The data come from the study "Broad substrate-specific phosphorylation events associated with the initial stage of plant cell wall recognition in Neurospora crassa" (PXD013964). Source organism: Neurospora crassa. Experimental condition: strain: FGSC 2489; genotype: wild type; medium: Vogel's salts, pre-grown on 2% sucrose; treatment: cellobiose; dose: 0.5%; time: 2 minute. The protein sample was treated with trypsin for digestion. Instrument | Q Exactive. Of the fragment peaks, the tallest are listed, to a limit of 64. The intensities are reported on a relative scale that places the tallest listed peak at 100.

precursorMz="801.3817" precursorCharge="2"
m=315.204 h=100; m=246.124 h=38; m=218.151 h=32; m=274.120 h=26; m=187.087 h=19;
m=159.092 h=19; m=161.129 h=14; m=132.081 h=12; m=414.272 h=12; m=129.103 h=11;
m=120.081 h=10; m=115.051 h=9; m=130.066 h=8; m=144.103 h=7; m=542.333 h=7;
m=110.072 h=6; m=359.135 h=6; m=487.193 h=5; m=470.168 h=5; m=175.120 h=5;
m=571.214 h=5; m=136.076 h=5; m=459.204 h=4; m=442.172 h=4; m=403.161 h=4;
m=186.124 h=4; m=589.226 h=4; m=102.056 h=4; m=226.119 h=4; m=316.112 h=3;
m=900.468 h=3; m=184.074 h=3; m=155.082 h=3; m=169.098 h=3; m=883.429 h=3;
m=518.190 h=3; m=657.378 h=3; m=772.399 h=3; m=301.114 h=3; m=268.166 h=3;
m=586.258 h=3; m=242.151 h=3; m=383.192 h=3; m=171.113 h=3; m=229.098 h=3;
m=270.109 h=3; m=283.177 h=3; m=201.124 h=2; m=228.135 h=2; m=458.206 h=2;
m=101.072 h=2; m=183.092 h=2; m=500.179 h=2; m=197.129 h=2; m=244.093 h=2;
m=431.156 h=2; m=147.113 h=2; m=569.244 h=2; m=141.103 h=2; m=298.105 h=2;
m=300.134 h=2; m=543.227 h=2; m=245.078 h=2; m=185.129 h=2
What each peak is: no ion series assigned
Candidate sequences: none found
Measured neutral mass: 1600.749 Da